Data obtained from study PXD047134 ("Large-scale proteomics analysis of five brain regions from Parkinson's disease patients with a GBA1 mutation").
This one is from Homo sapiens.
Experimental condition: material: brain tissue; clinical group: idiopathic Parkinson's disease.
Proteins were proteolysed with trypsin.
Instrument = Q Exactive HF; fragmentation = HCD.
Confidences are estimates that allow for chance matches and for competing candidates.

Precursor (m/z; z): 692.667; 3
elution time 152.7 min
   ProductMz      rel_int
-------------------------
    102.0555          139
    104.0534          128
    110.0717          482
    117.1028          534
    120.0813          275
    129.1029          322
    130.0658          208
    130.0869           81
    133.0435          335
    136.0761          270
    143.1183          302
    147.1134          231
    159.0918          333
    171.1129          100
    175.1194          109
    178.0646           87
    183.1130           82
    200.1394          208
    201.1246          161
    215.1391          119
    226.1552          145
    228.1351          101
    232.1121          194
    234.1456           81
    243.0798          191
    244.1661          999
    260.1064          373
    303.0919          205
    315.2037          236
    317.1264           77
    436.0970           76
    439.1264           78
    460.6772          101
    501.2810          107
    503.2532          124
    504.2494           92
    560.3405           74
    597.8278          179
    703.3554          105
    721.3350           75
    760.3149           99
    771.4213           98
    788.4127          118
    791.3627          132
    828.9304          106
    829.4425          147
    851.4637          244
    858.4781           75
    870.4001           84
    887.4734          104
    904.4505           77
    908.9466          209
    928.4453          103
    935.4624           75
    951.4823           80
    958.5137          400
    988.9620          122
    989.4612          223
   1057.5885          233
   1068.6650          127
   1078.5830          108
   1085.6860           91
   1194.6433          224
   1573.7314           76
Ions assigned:
- y1 +K, 147.1134
- y2 +P, 244.1661
- y3 +A, 315.2037
- y4 +W, 501.2810
- y6 +TW, 788.4127
- y8 +GI, 958.5137
- y9 +V, 1057.5885
- y10 +H, 1194.6433
- y10++, 597.8278
- y13++ +YAL, 771.4213
- y14++ +D, 828.9304
- y15++ +C[Carbamidomethyl], 908.9466
- y16++ +C[Carbamidomethyl], 988.9620
- b2 +VC[Carbamidomethyl], 260.1064
- y1-H2O, 129.1029
- y1-NH3, 130.0869
- y2-H2O, 226.1552
- a2, 232.1121
- internal-GI-CO, 143.1183
- internal-GI, 171.1129
- internal-IT, 215.1391
- internal-C[Carbamidomethyl]C[Carbamidomethyl]D, 436.0970
- internal-C[Carbamidomethyl]DY, 439.1264
- Imm-H, 110.0717
- Imm-C(cam), 133.0435
- Imm-Y, 136.0761
- Imm-W, 159.0918
- y16++ M+1, 989.4612
Rank 1: VC[Carbamidomethyl]C[Carbamidomethyl]DYALHVGITWWAPK
Estimated probability: 0.99
Explained intensity: 58%
Protein: Dihydropyrimidinase-related protein 5 (DPYSL5, Q9BPU6)
Location: 124-140
Observed mass: 2074.979 Da